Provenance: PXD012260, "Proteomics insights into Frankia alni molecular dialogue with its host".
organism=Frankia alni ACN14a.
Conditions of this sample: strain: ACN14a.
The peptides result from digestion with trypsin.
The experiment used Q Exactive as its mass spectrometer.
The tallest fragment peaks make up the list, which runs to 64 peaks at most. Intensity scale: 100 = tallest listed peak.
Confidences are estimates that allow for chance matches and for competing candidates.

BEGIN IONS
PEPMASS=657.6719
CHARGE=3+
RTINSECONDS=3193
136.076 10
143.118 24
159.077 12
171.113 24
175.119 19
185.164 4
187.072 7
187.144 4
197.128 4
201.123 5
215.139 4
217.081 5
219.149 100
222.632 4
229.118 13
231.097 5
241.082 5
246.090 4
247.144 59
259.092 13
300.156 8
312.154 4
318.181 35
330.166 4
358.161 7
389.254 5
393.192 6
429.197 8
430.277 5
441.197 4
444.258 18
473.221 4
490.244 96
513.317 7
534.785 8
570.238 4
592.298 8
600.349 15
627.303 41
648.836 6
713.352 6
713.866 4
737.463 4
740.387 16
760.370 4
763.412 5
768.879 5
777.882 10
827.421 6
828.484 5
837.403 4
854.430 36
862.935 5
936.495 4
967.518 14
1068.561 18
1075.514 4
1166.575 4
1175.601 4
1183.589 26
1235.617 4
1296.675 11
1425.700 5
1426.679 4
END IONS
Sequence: FVAVEELDTLNLHPSMR
Assignment confidence: 99%
PTMs: none; Elemental formula: C87H139N23O27S; Calculated mass: 1969.9931 Da; Precursor error: +0.4 ppm; Matched intensity: 81%; Cleavages seen: 13 of 16; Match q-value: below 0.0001; Protein match: MutT-like protein (FRAAL4301, Q0RHT0); Protein's organism: Frankia alni
Fragment assignments: a2 at 219.15, y4 at 490.24, b2 at 247.14, y5 at 627.30, y7 at 854.43, b3 at 318.18, y10 at 1183.59, internal-VA at 171.11, internal-VA-CO at 143.12, y1 at 175.12, y9 at 1068.56, y6 at 740.39, y8 at 967.52, internal-VE at 229.12, internal-EE at 259.09, y11 at 1296.68, y13 2+ at 777.88, y10 2+ at 592.30, internal-AVEE at 429.20, y9 2+ at 534.79, internal-AVE at 300.16, internal-VEE at 358.16, y3 at 393.19, y11 2+ at 648.84, y14 2+ at 827.42, internal-VE-CO at 201.12, internal-DT at 217.08, y13-H2O 2+ at 768.88, y15 2+ at 862.94, internal-EE-CO at 231.10, internal-EE-H2O at 241.08, internal-TL-CO at 187.14, internal-TL at 215.14, internal-LDT at 330.17, internal-LDT-H2O at 312.15, internal-TL-H2O at 197.13, y4-NH3 at 473.22, y7-NH3 at 837.40